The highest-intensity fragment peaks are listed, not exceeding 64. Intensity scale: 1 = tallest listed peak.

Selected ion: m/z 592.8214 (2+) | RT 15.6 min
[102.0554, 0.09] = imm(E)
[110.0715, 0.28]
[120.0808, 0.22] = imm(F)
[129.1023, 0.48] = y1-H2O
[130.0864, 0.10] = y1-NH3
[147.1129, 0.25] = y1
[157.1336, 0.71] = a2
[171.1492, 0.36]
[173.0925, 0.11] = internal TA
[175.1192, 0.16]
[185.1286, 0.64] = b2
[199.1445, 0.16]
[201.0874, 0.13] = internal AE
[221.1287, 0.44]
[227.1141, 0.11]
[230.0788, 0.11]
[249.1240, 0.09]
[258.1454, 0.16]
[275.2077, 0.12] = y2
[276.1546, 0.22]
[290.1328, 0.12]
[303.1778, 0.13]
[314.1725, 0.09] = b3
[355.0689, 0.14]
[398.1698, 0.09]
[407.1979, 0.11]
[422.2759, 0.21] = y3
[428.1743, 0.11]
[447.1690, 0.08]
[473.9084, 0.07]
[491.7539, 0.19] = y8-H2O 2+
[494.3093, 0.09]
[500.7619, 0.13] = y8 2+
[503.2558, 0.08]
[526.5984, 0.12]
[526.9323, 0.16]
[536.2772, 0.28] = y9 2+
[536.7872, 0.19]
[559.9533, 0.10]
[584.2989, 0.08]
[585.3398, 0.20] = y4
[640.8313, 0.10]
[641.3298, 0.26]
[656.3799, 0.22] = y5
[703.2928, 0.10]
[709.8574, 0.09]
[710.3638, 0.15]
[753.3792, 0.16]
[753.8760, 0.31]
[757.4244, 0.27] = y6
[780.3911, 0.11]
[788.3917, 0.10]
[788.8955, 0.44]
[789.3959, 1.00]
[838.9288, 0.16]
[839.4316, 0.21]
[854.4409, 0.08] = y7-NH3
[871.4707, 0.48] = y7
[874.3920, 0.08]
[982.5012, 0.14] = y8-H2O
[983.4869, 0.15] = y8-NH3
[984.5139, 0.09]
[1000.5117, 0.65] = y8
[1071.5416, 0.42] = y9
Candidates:
- LAENTAYFKK (firm, 99%)
Modifications: none
Elemental formula: C55H85N13O16
Monoisotopic mass: 1183.6237 Da
Order not fixed by the main ion series: none

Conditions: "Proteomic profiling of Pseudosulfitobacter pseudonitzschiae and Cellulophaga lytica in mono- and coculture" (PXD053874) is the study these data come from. Organisms in this study: Cellulophaga lytica and Pseudosulfitobacter pseudonitzschiae. Cells harvested from RMAR agar plates, lysed in SDS/DTT buffer by sonication, digested using protein aggregation capture on microparticles; nano-LC (nLC1000) Orbitrap Exploris 480 data-dependent MS/MS, label-free quantification with MaxQuant. Conditions of this sample: material: cells from agar colonies; medium: RMAR agar (1.2% agar). Proteolysis was carried out with trypsin. Note that the data were acquired on Orbitrap Exploris 480 with HCD fragmentation.